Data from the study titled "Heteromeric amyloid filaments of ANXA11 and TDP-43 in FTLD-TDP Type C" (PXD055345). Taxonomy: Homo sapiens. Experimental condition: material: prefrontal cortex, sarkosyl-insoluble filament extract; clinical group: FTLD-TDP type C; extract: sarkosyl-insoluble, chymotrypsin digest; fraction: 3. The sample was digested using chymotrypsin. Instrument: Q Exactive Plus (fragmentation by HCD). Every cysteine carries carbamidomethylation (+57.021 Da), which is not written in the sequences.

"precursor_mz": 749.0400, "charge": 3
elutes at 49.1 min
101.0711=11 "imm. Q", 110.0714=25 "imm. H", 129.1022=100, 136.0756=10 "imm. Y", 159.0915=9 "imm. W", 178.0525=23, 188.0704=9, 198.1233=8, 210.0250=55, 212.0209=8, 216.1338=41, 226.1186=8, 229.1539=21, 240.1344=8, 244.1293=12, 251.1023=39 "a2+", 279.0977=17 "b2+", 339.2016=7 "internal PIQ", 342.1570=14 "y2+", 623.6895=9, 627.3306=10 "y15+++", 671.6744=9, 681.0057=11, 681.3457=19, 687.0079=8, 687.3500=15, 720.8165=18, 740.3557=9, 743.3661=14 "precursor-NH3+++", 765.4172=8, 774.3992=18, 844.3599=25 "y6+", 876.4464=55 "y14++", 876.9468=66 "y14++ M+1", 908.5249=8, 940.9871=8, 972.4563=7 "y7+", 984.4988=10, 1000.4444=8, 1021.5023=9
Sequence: DYSKPIQGQQKKPFEEHW
How sure: 90%
Chemical formula: C103H149N27O30; Monoisotopic mass: 2244.0964 Da; Source protein: Succinate dehydrogenase [ubiquinone] flavoprotein subunit, mitochondrial (SDHA, P31040); Species: Homo sapiens; Neutral mass: 2244.098 Da; Residues whose order the peaks leave open: D1-Y2, P5-K11, P13-E16, H17-W18